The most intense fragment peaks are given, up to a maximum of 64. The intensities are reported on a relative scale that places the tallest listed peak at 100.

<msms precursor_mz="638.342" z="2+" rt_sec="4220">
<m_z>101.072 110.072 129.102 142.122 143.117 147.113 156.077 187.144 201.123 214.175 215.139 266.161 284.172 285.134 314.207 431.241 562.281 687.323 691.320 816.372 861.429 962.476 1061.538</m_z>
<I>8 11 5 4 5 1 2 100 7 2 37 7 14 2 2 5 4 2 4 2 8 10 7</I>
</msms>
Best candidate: TIVTGIEMFHK 99%
Modifications: none | Molecular formula: C58H94N14O16S | Theoretical neutral mass: 1274.6693 Da | Intensity explained: 90% | Bond coverage: 8 of 10 | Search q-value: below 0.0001 | Neutral mass: 1274.669 Da | Stretches of unproven order: T1-I2, G5-I6
Identified fragments:
a2: 187.144
b2: 215.139
y2: 284.172
imm H: 110.072
y8: 962.476
y7: 861.429
y9: 1061.538
y2-H2O: 266.161
internal VT: 201.123
y3: 431.241
y1-H2O: 129.102
y4: 562.281
y5: 691.320
internal FH: 285.134
b3: 314.207
y1: 147.113

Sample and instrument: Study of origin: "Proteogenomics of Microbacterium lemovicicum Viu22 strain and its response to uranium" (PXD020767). Sampled organism(s): Microbacterium sp. LEw-1055. Recorded for this sample: strain: Viu22. Protein digestion was performed with trypsin. The measurements were made on Q Exactive HF.